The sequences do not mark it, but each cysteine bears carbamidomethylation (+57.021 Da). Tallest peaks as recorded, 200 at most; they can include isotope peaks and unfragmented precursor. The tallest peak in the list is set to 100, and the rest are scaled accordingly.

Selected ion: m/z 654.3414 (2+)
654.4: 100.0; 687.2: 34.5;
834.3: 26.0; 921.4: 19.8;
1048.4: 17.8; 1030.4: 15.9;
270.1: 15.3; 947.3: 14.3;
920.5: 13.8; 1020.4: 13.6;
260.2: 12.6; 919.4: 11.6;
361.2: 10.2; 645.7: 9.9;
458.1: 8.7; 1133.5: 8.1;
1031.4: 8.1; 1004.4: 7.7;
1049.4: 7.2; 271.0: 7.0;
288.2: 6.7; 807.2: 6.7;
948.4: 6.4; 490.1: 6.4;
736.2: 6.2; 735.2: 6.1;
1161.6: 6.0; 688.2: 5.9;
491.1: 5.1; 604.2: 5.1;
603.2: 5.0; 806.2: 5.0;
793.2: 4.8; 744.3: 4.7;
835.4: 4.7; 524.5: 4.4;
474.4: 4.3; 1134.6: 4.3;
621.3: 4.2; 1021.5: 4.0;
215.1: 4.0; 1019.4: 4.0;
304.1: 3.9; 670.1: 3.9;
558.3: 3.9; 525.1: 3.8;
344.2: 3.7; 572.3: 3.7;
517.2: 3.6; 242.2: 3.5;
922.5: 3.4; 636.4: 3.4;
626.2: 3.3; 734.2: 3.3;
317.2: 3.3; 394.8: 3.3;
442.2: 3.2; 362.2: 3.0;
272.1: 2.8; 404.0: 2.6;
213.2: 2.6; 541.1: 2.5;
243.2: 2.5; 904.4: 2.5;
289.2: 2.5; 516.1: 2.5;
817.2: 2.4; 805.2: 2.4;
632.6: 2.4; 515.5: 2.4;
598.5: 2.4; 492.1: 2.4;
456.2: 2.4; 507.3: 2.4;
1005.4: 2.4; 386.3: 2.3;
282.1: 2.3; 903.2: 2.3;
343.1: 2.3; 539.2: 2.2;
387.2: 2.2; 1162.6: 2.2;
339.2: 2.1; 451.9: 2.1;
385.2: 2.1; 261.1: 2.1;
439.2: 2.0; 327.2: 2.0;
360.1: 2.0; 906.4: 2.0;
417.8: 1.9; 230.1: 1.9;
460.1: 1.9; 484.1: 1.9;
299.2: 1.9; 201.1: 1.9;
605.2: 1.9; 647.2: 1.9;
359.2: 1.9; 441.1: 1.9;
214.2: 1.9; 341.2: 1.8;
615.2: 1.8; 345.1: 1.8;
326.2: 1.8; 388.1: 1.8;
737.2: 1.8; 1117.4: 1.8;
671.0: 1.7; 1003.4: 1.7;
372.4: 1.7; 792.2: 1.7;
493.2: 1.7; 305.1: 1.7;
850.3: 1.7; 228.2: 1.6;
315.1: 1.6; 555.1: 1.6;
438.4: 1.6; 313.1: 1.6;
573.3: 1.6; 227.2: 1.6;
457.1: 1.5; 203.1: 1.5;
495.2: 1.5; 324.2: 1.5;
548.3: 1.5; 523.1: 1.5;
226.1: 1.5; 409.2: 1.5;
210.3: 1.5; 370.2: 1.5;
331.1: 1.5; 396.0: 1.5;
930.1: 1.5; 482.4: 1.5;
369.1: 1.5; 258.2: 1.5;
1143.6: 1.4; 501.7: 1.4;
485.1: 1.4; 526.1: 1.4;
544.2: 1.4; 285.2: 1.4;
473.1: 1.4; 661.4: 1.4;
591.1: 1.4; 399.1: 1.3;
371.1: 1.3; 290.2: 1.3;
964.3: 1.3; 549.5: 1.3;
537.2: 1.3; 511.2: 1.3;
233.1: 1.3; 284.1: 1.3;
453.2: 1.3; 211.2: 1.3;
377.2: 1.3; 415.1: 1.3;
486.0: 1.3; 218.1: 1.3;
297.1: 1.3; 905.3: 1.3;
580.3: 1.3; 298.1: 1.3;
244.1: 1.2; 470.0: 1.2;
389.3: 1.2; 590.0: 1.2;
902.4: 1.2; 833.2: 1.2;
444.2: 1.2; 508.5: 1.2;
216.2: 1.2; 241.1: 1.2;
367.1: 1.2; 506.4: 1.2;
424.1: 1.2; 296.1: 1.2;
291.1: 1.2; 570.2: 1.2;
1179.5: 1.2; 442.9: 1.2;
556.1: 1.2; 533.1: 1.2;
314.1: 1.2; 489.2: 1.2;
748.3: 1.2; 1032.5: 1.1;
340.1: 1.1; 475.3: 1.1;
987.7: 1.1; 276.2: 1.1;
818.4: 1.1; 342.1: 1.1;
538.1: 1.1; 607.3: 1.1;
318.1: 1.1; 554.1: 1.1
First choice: RWDNDFLTIK
Chance of being right: 99%
Alternative assignments: none
PTMs: none
Cleavages seen: 7 of 9
From protein: scyllo-inositol 2-dehydrogenase (NADP(+)) IolW (iolW, O32223)
Species: Bacillus subtilis
Neutral mass: 1306.668 Da
Residues the ladder does not order: R1-D3
Marked peaks: 242.2: y2-H2O | 260.2: y2 | 361.2: y3 | 362.2: y3 13C | 441.1: b3-NH3 | 458.1: b3 | 544.2: a4 | 572.3: b4 | 573.3: b4 13C | 621.3: y5 | 670.1: b5-NH3 | 671.0: b5-NH3 13C | 687.2: b5 | 688.2: b5 13C | 736.2: y6 | 737.2: y6 13C | 834.3: b6 | 835.4: b6 13C | 947.3: b7 | 1030.4: b8-H2O | 1048.4: b8 | 1049.4: b8 13C | 1133.5: y9-H2O or a9 | 1161.6: b9 | 1162.6: b9 13C

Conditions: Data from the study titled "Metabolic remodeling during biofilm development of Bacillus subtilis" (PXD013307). Origin (species): Bacillus subtilis subsp. subtilis NCIB 3610 = ATCC 6051 = DSM 10. Experimental condition: strain: NCIB 3610; material: pellicle biofilm cells; time: 28 h. Enzyme: trypsin. Fragmentation = HCD. Fragments were measured at unit resolution, so match them within 0.5 m/z.